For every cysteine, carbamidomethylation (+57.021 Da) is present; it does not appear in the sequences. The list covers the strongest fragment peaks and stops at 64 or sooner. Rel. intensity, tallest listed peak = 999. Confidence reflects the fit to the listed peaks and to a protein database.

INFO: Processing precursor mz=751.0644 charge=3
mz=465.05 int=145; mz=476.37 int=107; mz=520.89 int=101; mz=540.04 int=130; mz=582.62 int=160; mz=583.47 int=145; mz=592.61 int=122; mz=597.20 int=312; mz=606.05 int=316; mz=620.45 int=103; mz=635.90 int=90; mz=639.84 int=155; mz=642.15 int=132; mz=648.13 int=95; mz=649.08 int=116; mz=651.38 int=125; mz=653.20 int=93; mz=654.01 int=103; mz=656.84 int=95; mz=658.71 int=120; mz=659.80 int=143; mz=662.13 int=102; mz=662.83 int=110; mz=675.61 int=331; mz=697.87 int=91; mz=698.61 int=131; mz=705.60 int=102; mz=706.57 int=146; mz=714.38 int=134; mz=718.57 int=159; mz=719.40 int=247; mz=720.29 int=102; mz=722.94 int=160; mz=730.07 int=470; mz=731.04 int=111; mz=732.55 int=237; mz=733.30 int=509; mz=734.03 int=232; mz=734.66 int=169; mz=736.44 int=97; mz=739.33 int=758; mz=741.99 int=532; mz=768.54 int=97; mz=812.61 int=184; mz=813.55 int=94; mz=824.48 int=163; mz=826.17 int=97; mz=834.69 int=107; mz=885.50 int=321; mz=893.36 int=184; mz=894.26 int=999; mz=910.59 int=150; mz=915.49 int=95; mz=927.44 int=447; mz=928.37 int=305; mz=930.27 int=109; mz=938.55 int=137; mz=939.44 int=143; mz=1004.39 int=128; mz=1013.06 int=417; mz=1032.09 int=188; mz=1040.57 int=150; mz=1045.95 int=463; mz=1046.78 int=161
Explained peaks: y12^2+ = 606.05 | b13^2+ or y13^2+ = 662.83 | b14^2+ = 698.61 | b7 = 714.38 | b16^2+ = 812.61 | y9 = 927.44 | y10 = 1040.57
Top candidate: EAEPGTEVDLAVLADLALTPAR (uncertain, 40%); alternatively something unlisted (uncertain, 60%)

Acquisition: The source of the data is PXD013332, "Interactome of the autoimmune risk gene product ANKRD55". Organism of origin: Homo sapiens. The sample: strain: HEK293; material: cells; genotype: overexpression of FLAG-ANKRD55 isoform 001; extract: nuclear extract, FLAG immunoprecipitate; method: nanoLC-MS/MS, LTQ Orbitrap XL, DDA CID. Digestion was done with trypsin. Dissociation method: CID. Fragment m/z values are accurate only to about 0.5.